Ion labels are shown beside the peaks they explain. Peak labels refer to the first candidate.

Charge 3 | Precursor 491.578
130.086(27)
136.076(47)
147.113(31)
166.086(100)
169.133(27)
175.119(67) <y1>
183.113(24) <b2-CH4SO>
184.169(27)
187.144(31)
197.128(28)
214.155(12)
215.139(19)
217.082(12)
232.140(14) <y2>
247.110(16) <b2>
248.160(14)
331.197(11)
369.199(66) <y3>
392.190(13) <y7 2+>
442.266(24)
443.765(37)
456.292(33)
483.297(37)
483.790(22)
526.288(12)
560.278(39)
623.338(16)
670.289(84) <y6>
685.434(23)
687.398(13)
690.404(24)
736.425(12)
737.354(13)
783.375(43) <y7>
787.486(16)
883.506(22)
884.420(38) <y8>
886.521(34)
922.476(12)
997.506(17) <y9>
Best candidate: VM(+15.99)QTLTLGEDHGR [very strong]
Calculated monoisotopic mass: 1471.7089 Da
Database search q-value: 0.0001
Source protein: Proliferation marker protein Ki-67 (Mki67, E9PVX6)
Residues: 2345-2357
Precursor neutral mass: 1471.712 Da

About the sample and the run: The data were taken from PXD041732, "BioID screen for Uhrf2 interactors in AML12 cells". The sample was taken from Mus musculus. Sample conditions: strain: AML12; material: hepatocyte cell line cells; genotype: doxycycline-inducible Uhrf2-BioID; treatment: doxycycline + MG-132; dose: doxycycline 10 ug/ml, MG-132 5 uM; medium: DMEM, 10% FBS, 1% penicillin/streptomycin, 50 uM biotin; extract: streptavidin pull-down of biotinylated proteins. The proteins had been digested by trypsin. Note that the instrument was Q Exactive HF.